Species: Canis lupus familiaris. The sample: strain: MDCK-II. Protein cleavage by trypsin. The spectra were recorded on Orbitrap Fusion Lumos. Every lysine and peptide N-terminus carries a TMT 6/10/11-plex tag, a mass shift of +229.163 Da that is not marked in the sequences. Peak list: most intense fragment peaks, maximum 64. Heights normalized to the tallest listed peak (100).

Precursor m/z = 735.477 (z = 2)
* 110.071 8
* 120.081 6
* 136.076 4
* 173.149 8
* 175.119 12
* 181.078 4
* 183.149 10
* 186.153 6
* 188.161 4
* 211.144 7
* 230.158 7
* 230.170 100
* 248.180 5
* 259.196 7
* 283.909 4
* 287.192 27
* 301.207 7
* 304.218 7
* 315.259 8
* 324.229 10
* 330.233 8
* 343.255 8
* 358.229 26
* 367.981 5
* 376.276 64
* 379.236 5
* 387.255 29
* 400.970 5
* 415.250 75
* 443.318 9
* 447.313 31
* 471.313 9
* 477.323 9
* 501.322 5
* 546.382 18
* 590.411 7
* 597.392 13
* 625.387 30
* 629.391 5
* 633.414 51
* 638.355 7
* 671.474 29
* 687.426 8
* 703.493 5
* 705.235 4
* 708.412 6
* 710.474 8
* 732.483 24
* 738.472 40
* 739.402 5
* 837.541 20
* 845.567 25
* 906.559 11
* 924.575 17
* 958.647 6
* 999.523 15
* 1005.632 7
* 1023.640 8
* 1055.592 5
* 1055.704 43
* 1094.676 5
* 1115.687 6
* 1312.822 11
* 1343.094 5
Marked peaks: {"y1": 376.276, "y2": 447.313, "y3": 546.382, "y4": 633.414, "y5": 732.483, "y6": 845.567, "y7": 958.647, "y8": 1055.704, "b1": 287.192, "b2": 415.250, "b4": 625.387, "b5": 738.472, "b6": 837.541, "b7": 924.575, "b8": 1023.640, "b9": 1094.676, "y5-NH3++": 358.229, "y7-NH3++": 471.313, "b7-H2O": 906.559, "b8-H2O": 1005.632, "a1": 259.196, "a2": 387.255, "a4": 597.392, "a5": 710.474, "internal PL-CO": 183.149, "internal PL": 211.144, "internal PLL": 324.229, "tag ion": 230.170}
Sequences that fit:
#1 GQPLLVSVAK (99%)
Molecular formula: C62[13C]8H122N14[15N]2O17
Backbone bonds with an ion: 9 of 9
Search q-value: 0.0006
Protein match: Ubiquitin carboxyl-terminal hydrolase (USP4, A0A8C0NH91)
Protein positions: 602-611
Organism: Canis lupus
Cleavage: one end was not made by the enzyme
Order not shown by the fragments: none